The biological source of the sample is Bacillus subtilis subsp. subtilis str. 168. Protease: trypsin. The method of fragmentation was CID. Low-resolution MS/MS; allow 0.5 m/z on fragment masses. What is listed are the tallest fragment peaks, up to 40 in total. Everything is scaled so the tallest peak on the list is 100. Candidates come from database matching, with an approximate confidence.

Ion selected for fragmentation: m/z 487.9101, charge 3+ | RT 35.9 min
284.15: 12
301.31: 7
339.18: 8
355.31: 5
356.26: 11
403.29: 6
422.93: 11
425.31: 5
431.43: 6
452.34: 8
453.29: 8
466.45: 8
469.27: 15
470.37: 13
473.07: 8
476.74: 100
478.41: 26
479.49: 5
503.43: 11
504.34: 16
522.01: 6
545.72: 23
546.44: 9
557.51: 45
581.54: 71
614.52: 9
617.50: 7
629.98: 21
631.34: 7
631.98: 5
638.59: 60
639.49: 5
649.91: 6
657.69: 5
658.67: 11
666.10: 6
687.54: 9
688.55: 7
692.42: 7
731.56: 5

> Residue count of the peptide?
12 residues.

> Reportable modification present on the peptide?
No modifications to list.

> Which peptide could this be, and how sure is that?
WNADMIEEVARK
Confidence: almost certain, 99%

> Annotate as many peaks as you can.
284.15 b2-NH3 | 301.31 b2 | 356.26 y3-H2O | 422.93 y7 2+ | 469.27 b4-H2O | 545.72 y9 2+ | 581.54 y10 2+ | 638.59 y11 2+ | 658.67 b11 2+

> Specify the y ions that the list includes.
y7, y9, y10 and y11.

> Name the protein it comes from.
Hydroxymethylpyrimidine/phosphomethylpyrimidine kinase (thiD, O31620), residues 82 to 93.

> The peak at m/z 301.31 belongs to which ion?
The peak at m/z 301.31 belongs to b2, i.e. the first 2 residues (WN), charge 1+.

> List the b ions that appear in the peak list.
b2 and b11.